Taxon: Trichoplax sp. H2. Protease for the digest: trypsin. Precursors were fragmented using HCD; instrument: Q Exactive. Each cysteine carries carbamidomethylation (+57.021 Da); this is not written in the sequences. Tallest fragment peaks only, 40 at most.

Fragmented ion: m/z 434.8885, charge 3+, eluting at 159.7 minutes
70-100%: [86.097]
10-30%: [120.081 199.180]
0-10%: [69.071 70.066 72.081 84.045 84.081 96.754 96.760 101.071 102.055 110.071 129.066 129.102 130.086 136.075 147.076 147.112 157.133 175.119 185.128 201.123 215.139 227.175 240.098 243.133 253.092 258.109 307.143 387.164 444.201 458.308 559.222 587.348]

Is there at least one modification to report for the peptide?
No, nothing to report.

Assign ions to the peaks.
147.112 = y1, 307.143 = y2, 444.201 = y3, 559.222 = y4, 227.175 = b2, 129.102 = y1-H2O, 130.086 = y1-NH3, 199.180 = a2, 215.139 = int. LE-CO, 240.098 = int. EQ-H2O, 243.133 = int. LE, 253.092 = int. DH, 258.109 = int. EQ, 84.045 = imm E-H2O, 84.081 = imm K-NH3, 86.097 = imm L/I, 101.071 = imm Q, 102.055 = imm E, 110.071 = imm H, 120.081 = imm F

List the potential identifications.
LLEQFIDHCK, 0.98

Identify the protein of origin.
STI1 domain-containing protein (TRIADDRAFT_37729, B3RY90, Trichoplax adhaerens), residues 10 to 19.

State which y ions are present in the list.
y1, y2, y3 and y4.

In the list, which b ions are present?
b2.

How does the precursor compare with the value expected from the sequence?
The theoretical value, m/z 434.8885, yields a relative error of -0.1 ppm.